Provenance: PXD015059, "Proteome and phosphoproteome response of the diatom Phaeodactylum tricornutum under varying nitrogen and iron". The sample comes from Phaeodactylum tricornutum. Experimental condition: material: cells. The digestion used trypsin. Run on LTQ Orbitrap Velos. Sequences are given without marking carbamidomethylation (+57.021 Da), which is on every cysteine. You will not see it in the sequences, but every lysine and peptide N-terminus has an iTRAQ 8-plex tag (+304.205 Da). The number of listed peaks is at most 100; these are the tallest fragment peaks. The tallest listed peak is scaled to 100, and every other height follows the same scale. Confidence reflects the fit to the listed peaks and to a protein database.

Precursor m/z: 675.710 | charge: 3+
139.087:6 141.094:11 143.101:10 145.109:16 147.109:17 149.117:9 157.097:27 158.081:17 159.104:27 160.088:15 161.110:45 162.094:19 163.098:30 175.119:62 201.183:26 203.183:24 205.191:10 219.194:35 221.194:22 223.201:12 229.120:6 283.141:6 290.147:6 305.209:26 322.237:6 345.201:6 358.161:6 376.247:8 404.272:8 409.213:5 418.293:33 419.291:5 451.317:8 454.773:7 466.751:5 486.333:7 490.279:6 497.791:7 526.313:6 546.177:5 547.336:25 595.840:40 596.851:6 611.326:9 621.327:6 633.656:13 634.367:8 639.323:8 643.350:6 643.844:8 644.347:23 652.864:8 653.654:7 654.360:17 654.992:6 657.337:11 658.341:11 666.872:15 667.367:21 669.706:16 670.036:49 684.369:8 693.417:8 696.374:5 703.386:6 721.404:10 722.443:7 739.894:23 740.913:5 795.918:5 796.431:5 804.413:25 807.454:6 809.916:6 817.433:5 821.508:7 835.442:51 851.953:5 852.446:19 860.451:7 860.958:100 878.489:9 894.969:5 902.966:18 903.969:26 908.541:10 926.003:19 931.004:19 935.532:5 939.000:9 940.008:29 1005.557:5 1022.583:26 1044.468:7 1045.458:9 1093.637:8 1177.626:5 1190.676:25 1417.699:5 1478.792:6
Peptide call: LESSNPANSVKDR
Certainty: firm
Molecular formula: C71[13C]14H145N25[15N]2O29
Intensity explained: 37%
Backbone bonds with an ion: 12 of 12
Protein's organism: Phaeodactylum tricornutum
Neutral mass: 2024.108 Da
Residues the ladder does not order: none
Explained peaks:
- y1, 175.119
- b5, 835.442
- precursor-NH3+++, 670.036
- y8++, 595.840
- b1, 418.293
- y6, 1022.583
- whole tag, 305.209
- y12++, 804.413
- b2, 547.336
- y8, 1190.676
- y11++, 739.894
- y9-NH3++, 644.347
- b12++, 926.003
- precursor-H2O+++, 669.706
- y5, 908.541
- b4, 721.404
- y7, 1093.637
- y9++, 652.864
- b3, 634.367
- y3, 722.443
- y5++, 454.773
- y4, 821.508
- b4-H2O, 703.386
- y2, 290.147
- internal NPA, 283.141
- y11, 1478.792
- y10++, 696.374
- y6-NH3, 1005.557
- b5-H2O, 817.433